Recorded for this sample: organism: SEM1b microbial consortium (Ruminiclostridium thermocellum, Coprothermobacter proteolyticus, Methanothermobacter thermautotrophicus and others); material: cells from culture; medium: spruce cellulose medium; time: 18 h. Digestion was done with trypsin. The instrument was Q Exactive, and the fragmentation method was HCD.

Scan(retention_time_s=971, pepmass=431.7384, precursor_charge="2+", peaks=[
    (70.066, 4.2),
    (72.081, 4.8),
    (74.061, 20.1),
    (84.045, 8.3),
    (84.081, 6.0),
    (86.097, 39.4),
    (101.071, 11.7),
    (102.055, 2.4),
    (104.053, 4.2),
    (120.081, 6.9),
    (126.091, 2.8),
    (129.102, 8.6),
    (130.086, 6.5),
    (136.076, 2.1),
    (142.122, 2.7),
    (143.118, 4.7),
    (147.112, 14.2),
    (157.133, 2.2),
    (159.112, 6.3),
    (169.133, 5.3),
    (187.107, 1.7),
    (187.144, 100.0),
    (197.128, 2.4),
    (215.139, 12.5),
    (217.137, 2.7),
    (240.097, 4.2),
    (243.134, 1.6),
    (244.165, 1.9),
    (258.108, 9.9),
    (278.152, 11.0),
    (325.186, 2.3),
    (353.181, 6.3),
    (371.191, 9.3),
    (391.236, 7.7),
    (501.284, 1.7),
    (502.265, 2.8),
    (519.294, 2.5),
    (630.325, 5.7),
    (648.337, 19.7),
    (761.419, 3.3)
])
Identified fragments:
* 147.112 = y1
* 278.152 = y2
* 391.236 = y3
* 519.294 = y4
* 648.337 = y5
* 761.419 = y6
* 215.139 = b2
* 129.102 = y1-H2O
* 130.086 = y1-NH3
* 501.284 = y4-H2O
* 502.265 = y4-NH3
* 630.325 = y5-H2O
* 197.128 = b2-H2O
* 74.061 = a1
* 187.144 = a2
* 240.097 = int(EQ-H2O)
* 243.134 = int(LE)
* 258.108 = int(EQ)
* 353.181 = int(LEQ-H2O)
* 371.191 = int(LEQ)
* 84.045 = immonium E-H2O
* 84.081 = immonium K-NH3
* 86.097 = immonium L/I
* 101.071 = immonium Q
* 102.055 = immonium E
* 104.053 = immonium M
Best match: TLEQLMK - 0.99
Modified residues: none | Elemental formula: C37H67N9O12S | Calculated mass: 861.4630 Da | Precursor mass error: -0.9 ppm | Matched intensity: 86% | Cleavages seen: 6 of 6 | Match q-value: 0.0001 | Order not fixed by the main ion series: none